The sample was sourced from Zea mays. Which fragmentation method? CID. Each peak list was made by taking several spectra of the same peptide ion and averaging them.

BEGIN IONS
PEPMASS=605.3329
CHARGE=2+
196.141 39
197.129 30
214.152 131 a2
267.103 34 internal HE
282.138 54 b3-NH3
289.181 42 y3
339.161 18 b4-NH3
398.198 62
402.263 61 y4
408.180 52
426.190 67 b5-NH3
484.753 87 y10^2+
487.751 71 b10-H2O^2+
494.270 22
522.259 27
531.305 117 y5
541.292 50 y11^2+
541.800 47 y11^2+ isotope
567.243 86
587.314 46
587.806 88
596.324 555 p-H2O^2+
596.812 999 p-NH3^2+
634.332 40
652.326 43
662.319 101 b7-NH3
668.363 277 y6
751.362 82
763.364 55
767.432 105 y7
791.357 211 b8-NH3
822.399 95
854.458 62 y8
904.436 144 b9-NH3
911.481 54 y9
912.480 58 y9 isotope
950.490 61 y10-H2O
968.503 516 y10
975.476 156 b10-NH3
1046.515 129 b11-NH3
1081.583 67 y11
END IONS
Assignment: QIGGSVHELAAK 0.99
Modified residues: none | Monoisotopic mass: 1208.6513 Da | Backbone bonds with an ion: 9 of 11